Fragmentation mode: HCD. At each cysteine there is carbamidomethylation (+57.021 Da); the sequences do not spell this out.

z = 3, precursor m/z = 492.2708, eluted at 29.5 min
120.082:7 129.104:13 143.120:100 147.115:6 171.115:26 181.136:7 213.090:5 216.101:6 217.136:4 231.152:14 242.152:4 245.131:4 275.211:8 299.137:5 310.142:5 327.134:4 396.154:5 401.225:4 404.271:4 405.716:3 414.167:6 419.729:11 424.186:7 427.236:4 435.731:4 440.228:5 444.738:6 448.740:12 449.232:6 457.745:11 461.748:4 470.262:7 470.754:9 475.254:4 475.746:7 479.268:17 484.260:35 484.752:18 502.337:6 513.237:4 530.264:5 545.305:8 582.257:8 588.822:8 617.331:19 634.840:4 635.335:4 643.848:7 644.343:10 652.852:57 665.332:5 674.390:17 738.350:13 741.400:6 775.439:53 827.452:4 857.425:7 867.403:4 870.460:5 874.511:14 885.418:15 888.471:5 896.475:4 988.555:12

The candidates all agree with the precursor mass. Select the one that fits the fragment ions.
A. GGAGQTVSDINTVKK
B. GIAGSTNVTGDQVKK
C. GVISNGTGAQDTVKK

B
Tally of matched b and y ions: 2 for A, 13 for B and 2 for C.

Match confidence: very high, 99%
Assignments:
* 129.104 = y1-H2O
* 143.120 = a2
* 147.115 = y1
* 171.115 = b2
* 216.101 = TN internal
* 242.152 = b3
* 275.211 = y2
* 502.337 = y4
* 545.305 = y10++
* 588.822 = y11++
* 617.331 = y12++
* 643.848 = y13-H2O++
* 644.343 = y13-NH3++
* 652.852 = y13++
* 674.390 = y6
* 775.439 = y7
* 874.511 = y8
* 988.555 = y9